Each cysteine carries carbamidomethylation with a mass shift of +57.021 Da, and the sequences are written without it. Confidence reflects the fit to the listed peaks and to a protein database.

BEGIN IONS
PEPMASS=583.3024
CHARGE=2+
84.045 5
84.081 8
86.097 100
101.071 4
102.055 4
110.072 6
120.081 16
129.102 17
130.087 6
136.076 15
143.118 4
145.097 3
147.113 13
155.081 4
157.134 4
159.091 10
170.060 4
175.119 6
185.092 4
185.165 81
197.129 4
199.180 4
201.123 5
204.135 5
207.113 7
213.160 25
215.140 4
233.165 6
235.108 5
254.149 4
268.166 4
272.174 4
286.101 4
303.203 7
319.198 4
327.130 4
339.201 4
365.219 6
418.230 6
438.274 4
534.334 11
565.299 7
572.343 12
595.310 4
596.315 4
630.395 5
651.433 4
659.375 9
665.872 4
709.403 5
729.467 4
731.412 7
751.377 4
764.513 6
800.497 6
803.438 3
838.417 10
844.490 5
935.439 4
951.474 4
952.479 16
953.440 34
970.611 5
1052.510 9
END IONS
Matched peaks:
84.081	K-NH3 immonium
86.097	L/I immonium
120.081	F immonium
129.102	y1-H2O
130.087	y1-NH3
147.113	y1
159.091	W immonium
185.165	a2
204.135	y2
213.160	b2
303.203	y3
418.230	y4
565.299	y5
751.377	y6
838.417	y7
953.440	y8
1052.510	y9
Leading candidate: IVDSWFDVGK
Certainty: 0.99
Chemical formula: C55H80N12O16
Theoretical neutral mass: 1164.5815 Da
Bonds covered: 9 of 9
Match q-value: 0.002
Observed mass: 1164.590 Da
Order taken from the database: none

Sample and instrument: The sample is from Arabidopsis thaliana. Conditions of this sample: strain: Col-0; material: root; treatment: biotin 150 µM, 1 h; extract: streptavidin pull-down of biotinylated proteins. The proteins were cleaved with trypsin. Spectrometer: Q Exactive HF. Fragment m/z values are singly charged equivalents where a charge could be assigned, and as recorded otherwise.